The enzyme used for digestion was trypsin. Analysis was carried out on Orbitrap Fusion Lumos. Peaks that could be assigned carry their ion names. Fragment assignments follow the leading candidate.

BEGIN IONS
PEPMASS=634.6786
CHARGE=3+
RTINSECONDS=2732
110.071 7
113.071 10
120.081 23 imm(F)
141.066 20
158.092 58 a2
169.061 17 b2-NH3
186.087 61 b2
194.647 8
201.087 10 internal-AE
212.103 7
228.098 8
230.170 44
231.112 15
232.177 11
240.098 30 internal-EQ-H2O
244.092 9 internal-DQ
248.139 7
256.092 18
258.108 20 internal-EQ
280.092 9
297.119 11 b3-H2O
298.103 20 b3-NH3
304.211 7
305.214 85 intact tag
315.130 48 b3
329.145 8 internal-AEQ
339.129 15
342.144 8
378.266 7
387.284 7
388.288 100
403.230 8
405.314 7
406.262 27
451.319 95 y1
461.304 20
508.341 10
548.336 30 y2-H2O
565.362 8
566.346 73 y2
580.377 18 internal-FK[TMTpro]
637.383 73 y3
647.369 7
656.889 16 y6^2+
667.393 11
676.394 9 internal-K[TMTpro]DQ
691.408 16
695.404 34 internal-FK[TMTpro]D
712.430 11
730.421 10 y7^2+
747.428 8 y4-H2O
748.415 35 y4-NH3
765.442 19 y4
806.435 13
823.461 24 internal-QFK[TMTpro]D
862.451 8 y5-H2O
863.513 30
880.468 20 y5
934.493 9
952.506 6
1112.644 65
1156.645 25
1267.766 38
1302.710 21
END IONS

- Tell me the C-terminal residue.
  K, lysine.

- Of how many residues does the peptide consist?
  11 residues.

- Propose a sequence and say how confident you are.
  1) NAEQFK[TMTpro]DQADK[TMTpro], very high

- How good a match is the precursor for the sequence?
  The theoretical value, m/z 634.6786, yields a relative error of 0.0 ppm.

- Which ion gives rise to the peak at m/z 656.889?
  For m/z 656.889, the assignment is y6^2+: the last 6 residues (KDQADK), charge 2+.

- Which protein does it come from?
  Myosin-9 (Myh9, Q8VDD5), residues 1857 to 1867.

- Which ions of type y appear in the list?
  y1, y2, y3, y4, y5, y6 and y7.